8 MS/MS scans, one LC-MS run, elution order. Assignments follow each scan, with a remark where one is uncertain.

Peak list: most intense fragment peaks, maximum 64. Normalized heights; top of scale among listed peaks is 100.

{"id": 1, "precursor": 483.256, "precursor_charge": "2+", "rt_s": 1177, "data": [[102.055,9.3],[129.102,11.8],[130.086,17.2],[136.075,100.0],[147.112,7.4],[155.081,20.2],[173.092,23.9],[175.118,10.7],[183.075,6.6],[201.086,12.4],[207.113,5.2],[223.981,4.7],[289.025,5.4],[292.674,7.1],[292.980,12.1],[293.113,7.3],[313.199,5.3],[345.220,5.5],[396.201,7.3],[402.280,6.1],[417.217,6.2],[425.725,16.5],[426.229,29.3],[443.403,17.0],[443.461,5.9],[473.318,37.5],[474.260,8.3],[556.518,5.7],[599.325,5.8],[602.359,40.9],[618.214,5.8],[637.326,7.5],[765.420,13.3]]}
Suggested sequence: EAYEAVRK (prob. 99%)
Fragment ions:
y1: 147.112
y3: 402.280
y4: 473.318
y5: 602.359
y6: 765.420
b2: 201.086
y1-18: 129.102
y1-17: 130.086
y5-18^2: 292.674
b2-18: 183.075
a1: 102.055
a2: 173.092
int(YE): 293.113
imm. Y: 136.075

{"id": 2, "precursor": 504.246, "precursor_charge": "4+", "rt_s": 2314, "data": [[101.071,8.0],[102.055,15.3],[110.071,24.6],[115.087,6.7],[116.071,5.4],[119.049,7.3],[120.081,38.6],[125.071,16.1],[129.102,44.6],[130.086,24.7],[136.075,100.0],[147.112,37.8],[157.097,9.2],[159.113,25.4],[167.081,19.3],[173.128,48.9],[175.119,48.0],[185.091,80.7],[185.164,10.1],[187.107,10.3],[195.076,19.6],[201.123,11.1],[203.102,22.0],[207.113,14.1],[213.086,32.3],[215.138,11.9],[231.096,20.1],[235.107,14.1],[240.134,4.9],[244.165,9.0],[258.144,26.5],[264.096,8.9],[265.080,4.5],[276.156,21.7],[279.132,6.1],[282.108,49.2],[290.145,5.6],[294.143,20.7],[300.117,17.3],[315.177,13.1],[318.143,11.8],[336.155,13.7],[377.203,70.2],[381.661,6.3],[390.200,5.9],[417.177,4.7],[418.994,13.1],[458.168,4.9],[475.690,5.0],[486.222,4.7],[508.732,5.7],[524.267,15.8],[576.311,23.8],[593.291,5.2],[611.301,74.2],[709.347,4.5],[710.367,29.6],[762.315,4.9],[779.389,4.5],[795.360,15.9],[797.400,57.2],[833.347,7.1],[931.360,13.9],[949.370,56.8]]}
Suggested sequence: TEEQHHAISEYLAQTTR (prob. 90%)
Fragment ions:
y1: 175.119
y5: 576.311
b2: 231.096
b6: 762.315
b6^2: 381.661
b7: 833.347
b7^2: 417.177
b2-18: 213.086
b9-17^2: 508.732
a2: 203.102
imm. Q: 101.071
imm. E: 102.055
imm. H: 110.071
imm. Y: 136.075
Probable co-eluting peptide: DPSVSFTEK/2 at m/z 505.24, with y1 147.112, y2 276.156, b3 300.117, y3 377.203, y4 524.267, y5 611.301, y6 710.367, y7 797.400

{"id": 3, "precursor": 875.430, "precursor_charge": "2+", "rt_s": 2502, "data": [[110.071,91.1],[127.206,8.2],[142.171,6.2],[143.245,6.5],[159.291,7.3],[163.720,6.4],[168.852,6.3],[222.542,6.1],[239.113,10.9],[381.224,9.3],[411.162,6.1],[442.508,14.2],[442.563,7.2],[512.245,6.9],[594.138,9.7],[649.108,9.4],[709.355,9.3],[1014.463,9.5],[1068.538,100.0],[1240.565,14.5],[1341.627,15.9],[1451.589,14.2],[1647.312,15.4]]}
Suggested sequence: GTLHTGDPYVAGVYSGR (prob. 60%)
Fragment ions:
y7: 709.355
y10: 1068.538
y13: 1341.627
b10-18^2: 512.245
int(HT): 239.113
int(HTGD): 411.162
imm. H: 110.071

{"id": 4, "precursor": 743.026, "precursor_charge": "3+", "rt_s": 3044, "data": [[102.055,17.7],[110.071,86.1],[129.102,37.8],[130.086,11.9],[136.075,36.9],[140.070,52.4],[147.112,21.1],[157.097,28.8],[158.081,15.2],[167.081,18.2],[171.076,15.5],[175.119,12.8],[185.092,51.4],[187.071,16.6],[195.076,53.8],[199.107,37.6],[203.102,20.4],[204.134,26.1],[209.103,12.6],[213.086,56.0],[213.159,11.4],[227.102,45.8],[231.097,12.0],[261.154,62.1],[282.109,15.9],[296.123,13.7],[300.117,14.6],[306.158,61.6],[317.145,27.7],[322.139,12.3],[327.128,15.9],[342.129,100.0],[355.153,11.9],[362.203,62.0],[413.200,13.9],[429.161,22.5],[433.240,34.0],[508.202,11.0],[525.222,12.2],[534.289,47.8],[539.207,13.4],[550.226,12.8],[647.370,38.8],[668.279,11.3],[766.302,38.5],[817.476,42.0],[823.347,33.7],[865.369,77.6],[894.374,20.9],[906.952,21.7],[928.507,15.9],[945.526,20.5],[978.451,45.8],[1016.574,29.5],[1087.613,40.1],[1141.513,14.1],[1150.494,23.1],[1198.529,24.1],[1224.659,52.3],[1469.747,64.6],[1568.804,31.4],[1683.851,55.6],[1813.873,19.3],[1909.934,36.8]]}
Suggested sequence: ETSPEDVGGMHAAQGILTATGGK (prob. 99%)
Fragment ions:
y1: 147.112
y2: 204.134
y3: 261.154
y4: 362.203
y5: 433.240
y6: 534.289
y7: 647.370
y9: 817.476
y10: 945.526
y11: 1016.574
y12: 1087.613
y13: 1224.659
y16: 1469.747
y17: 1568.804
y18: 1683.851
y19^2: 906.952
y20: 1909.934
b2: 231.097
y1-18: 129.102
y1-17: 130.086
y10-17: 928.507
b2-18: 213.086
b3-18: 300.117
a1: 102.055
a2: 203.102
int(VG): 157.097
int(SP-18): 167.081
int(SP): 185.092
int(PE-28): 199.107
int(HA): 209.103
int(PE): 227.102
int(PED): 342.129
int(SPED): 429.161
imm. H: 110.071
Probable co-eluting peptide: DATGYIVTDEDMR/2 at m/z 743.33, with y1 175.119, b2 187.071, y2 306.158, b5 508.202, y4 550.226, y6 766.302, y7 865.369, y8 978.451, y9 1141.513

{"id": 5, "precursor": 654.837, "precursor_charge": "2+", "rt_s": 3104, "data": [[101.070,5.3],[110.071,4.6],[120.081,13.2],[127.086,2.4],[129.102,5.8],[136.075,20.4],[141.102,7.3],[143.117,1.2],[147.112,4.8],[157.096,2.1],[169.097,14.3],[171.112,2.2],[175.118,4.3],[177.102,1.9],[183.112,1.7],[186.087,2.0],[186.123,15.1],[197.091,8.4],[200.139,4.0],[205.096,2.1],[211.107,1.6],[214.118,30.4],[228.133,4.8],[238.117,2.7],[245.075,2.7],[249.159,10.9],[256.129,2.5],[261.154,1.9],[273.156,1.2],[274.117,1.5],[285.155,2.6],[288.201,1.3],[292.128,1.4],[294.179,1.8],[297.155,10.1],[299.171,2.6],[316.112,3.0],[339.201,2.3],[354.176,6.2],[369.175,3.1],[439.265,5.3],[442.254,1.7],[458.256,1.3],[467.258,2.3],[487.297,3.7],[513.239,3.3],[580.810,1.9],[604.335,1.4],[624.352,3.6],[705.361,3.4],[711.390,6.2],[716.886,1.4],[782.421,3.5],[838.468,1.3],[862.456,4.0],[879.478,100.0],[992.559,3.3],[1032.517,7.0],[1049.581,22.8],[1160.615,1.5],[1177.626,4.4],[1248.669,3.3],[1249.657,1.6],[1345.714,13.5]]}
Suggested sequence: LYDEALETLNK (prob. 90%)
Fragment ions:
y1: 147.112
y2: 261.154
y5: 604.335
y9: 1032.517
y1-18: 129.102
y4-17: 458.256
a2: 249.159
imm. Y: 136.075

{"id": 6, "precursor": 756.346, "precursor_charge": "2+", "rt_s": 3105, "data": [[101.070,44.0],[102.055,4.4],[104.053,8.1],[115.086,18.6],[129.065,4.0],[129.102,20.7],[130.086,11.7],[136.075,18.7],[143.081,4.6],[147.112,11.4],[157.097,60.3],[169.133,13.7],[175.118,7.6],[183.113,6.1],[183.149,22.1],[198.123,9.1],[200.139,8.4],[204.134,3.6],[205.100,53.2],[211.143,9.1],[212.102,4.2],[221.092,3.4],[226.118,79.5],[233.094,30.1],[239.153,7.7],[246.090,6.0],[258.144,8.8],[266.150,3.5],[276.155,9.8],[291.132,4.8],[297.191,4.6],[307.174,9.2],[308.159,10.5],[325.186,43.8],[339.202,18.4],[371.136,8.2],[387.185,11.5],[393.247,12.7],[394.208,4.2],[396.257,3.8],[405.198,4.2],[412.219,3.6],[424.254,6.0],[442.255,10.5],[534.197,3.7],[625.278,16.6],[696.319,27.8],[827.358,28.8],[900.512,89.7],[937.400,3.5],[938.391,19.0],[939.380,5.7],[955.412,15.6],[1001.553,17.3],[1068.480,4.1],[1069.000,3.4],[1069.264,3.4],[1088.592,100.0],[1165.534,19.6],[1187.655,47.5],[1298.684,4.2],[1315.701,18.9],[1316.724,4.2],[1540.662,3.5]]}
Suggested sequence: TMNPIQMAGYEEK (prob. 99%)
Fragment ions:
y1: 147.112
y2: 276.155
y3: 405.198
y5: 625.278
y6: 696.319
y7: 827.358
y8: 955.412
y10: 1165.534
b2: 233.094
y1-18: 129.102
y1-17: 130.086
y2-18: 258.144
y3-18: 387.185
y8-18: 937.400
y8-17: 938.391
a2: 205.100
int(PIQ): 339.202
imm. Q: 101.070
imm. E: 102.055
imm. M: 104.053
imm. Y: 136.075
Probable co-eluting peptide: VPQVSTPTLVEVSR/2 at m/z 756.42, with y1 175.118, b3 325.186, b4 424.254, y8 900.512, y9 1001.553, y10 1088.592, y11 1187.655

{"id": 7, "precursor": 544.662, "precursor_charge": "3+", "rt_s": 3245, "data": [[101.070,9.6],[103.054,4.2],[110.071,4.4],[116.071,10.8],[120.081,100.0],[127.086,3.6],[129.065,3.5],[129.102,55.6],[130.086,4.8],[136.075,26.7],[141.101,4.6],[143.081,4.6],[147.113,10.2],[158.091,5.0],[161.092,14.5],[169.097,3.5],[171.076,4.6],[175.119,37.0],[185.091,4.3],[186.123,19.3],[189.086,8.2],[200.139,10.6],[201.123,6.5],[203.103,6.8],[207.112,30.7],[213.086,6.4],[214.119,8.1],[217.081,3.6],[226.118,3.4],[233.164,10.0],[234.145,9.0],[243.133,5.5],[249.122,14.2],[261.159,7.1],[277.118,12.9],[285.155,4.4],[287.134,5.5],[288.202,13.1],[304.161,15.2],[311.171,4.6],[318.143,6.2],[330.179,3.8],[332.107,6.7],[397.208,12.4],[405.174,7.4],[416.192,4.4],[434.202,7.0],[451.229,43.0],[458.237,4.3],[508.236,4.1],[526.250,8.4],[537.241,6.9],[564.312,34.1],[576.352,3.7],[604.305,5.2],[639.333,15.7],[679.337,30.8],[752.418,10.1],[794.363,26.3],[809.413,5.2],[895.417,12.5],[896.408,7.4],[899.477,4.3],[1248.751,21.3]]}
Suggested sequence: NVAVPPDEILKPIVK (prob. 90%)
Fragment ions:
y1: 147.113
y10^2: 576.352
y11: 1248.751
b2: 214.119
b3: 285.155
y1-18: 129.102
y1-17: 130.086
a2: 186.123
Probable co-eluting peptide: TSFLLEYSK/2 at m/z 544.29, with b2 189.086, y2 234.145, y3 397.208, y4 526.250, y5 639.333, y6 752.418

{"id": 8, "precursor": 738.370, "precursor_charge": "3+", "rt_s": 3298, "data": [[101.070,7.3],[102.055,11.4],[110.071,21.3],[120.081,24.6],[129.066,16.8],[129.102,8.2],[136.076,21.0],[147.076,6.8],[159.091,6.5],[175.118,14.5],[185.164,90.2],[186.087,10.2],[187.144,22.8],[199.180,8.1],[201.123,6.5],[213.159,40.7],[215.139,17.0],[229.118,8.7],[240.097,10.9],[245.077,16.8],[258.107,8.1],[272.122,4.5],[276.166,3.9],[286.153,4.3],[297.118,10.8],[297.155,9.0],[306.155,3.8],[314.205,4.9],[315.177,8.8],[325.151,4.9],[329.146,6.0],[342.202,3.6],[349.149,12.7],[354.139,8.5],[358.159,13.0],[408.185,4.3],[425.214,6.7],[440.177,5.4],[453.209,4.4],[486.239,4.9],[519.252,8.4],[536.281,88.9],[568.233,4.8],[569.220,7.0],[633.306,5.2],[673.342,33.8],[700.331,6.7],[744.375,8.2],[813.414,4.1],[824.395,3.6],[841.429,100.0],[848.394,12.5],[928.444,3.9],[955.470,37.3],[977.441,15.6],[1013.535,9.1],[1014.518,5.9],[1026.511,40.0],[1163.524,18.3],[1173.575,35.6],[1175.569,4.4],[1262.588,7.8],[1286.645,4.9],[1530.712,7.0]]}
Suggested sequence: IVEQGGVDELFANPAHPYTR (prob. 99%)
Fragment ions:
y1: 175.118
y2: 276.166
y4: 536.281
y5: 673.342
y6: 744.375
y7: 841.429
y8: 955.470
y9: 1026.511
y10: 1173.575
b2: 213.159
b3: 342.202
y4-17: 519.252
y7-17: 824.395
a2: 185.164
a3: 314.205
int(QG): 186.087
int(VE-28): 201.123
int(VE): 229.118
int(EQ-18): 240.097
int(DE): 245.077
int(EQ): 258.107
int(GVD): 272.122
int(PAH): 306.155
int(GGVD): 329.146
int(DEL): 358.159
imm. Q: 101.070
imm. E: 102.055
imm. H: 110.071
imm. F: 120.081
imm. Y: 136.076
Probable co-eluting peptide: TIVWENTGAGSWR/2 at m/z 738.86, with b2 215.139, y6 633.306, y8 848.394, y9 977.441, y10 1163.524, y11 1262.588

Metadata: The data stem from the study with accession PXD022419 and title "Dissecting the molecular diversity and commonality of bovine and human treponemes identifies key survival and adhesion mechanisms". The sample: material: cell pellet. Digestion of the proteins employed trypsin. What were the spectra measured on? Q Exactive.